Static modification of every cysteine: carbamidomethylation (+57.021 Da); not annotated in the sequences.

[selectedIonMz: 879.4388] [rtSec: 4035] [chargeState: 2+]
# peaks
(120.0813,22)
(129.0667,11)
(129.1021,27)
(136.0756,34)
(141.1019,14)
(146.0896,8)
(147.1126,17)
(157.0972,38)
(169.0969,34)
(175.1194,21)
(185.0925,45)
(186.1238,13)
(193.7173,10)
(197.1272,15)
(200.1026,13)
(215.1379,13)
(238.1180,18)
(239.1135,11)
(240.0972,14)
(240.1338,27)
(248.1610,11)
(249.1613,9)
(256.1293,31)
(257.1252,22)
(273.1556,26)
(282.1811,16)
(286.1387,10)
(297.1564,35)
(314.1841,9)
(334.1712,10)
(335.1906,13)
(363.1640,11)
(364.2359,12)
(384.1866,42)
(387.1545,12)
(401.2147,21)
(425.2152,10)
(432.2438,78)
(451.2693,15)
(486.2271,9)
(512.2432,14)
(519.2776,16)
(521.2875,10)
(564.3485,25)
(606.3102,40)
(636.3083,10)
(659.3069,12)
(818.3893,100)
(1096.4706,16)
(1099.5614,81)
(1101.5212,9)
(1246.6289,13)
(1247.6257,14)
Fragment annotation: 147.1126 = y1 +K, 248.1610 = y2 +T, 335.1906 = y3 +S, 432.2438 = y4 +P, 519.2776 = y5 +S, 606.3102 = y6 +S, 818.3893 = y8 +PD, 1099.5614 = y11 +PAL, 1246.6289 = y12 +F, 185.0925 = b2 +SP, 256.1293 = b3 +A, 384.1866 = b4 +Q, 512.2432 = b5 +Q, 659.3069 = b6 +F, 129.1021 = y1-H2O, 238.1180 = b3-H2O, 157.0972 = a2, 141.1019 = internal PA-CO, 169.0969 = internal PA, 200.1026 = internal AQ, 257.1252 = internal QQ, 282.1811 = internal PAL, 286.1387 = internal PST, 297.1564 = internal PAQ, 425.2152 = internal PAQQ, 120.0813 = imm(F), 1247.6257 = y12 iso1
Proposed sequence: SPAQQFPALPDSSPSTK
Confidence in the match: firm, 99%
Modified residues: none
Calculated monoisotopic mass: 1756.8632 Da
Error: -0.1 ppm
Explained intensity: 67%
Bonds covered: 12 of 16
From protein: Exported protein (PMI0624, B4ESW4)
Taxon: Proteus mirabilis
Precursor neutral mass: 1756.863 Da

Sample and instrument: The study covers Candida albicans and Proteus mirabilis HI4320. Experimental condition: strain: HI4320; medium: KBM cell culture medium; treatment: none (unconditioned medium); time: 5 h. The sample was digested using trypsin. Analysis was carried out on Q Exactive HF.